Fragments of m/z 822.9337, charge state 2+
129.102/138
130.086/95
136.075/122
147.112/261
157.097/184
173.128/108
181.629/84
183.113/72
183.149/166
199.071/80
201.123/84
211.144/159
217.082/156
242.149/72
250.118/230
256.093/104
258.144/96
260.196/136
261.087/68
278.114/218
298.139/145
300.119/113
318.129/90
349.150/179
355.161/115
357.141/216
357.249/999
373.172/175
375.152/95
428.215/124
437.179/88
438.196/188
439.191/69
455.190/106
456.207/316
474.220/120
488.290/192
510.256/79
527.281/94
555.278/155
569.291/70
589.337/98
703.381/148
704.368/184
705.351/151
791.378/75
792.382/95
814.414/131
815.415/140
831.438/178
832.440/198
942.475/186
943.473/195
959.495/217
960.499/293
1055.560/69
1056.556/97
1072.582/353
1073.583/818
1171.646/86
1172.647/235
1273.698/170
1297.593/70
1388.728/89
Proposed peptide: VGTDTVLQQNTMPLK, firm
Modifications: none
Molecular formula: C70H121N19O24S
Error: -1.5 ppm
Intensity explained: 51%
Bond coverage: 13 of 14
Species: Arabidopsis thaliana
Measured neutral mass: 1643.853 Da
Fragment assignments:
| m/z | ion |
|---|---|
| 129.10 | a(2) |
| 130.09 | y(1)-17 |
| 147.11 | y(1) |
| 157.10 | b(2) |
| 173.13 | int(TV-28) |
| 183.11 | int(TV-18) |
| 183.15 | int(PL-28) |
| 199.07 | int(TD-18) |
| 201.12 | int(TV) |
| 211.14 | int(PL) |
| 217.08 | int(TD) |
| 242.15 | int(LQ) |
| 258.14 | b(3) |
| 260.20 | y(2) |
| 300.12 | int(TDT-18) |
| 318.13 | int(TDT) |
| 355.16 | b(4)-18 |
| 357.25 | y(3) |
| 373.17 | b(4) |
| 375.15 | int(GTDT) |
| 456.21 | b(5)-18 |
| 474.22 | b(5) |
| 488.29 | y(4) |
| 555.28 | b(6)-18 |
| 589.34 | y(5) |
| 703.38 | y(6) |
| 814.41 | p-17^2 |
| 831.44 | y(7) |
| 959.50 | y(8) |
| 1055.56 | y(9)-17 |
| 1072.58 | y(9) |
| 1171.65 | y(10) |

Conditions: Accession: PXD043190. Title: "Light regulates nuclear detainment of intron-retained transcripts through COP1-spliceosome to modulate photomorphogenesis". Biological source: Arabidopsis thaliana. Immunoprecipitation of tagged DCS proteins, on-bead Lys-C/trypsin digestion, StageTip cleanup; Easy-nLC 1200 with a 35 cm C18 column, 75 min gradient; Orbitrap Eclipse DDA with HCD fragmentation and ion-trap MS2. Sample details: genotype: DCS3 overexpression (HA tag); treatment: immunoprecipitation bait DCS3 (HA tag). Digested with trypsin. Which fragmentation method? HCD.